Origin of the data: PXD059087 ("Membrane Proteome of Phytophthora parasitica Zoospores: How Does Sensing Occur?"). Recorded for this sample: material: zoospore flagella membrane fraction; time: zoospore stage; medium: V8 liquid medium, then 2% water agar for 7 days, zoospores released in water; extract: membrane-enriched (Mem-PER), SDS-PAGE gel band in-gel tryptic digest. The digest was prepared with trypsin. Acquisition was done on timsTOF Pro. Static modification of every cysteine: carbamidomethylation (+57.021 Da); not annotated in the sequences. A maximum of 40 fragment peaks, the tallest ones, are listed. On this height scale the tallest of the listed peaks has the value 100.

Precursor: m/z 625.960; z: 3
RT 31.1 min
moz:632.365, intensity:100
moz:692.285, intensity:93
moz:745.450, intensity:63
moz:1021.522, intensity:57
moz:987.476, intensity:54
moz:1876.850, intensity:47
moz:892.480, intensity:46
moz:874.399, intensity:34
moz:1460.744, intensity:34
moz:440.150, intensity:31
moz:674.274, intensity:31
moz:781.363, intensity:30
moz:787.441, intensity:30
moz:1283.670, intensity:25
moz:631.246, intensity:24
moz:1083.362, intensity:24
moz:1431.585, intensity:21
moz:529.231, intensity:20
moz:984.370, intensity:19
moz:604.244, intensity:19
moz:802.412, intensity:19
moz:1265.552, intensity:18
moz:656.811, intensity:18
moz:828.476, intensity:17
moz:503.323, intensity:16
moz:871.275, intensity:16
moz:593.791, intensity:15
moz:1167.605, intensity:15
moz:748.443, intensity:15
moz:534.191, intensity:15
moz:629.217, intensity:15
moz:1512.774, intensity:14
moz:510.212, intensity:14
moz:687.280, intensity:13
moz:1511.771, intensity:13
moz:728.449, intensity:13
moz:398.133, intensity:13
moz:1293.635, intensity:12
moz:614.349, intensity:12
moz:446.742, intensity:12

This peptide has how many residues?
The peptide is 16 residues long.

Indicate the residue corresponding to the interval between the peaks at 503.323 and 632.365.
The step is 129.042; glutamate (E) has residue mass 129.043 and matches it.

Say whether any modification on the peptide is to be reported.
Yes. Modification(s): oxidation on M9.

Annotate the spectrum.
y(5) (503.323), y(6) +E (632.365), y(7) +I (745.450), y(8) +M(ox) (892.480), y(8)^2 (446.742), y(9) +E (1021.522), y(12) +LYY (1460.744), b(5) (529.231), b(6) +Y (692.285), y(6)-H2O (614.349), y(13)-CH4SO (1511.771), b(4)-H2O (398.133), b(6)-H2O (674.274), int. YEM(ox) (440.150), y(13)-CH4SO isotope (1512.774)

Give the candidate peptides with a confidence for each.
EGNDLYYEM(ox)IESGVIK, high

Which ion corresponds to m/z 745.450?
The signal at m/z 745.450 is annotated y(7): the last 7 residues (IESGVIK), charge 1+.

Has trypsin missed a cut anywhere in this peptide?
None present.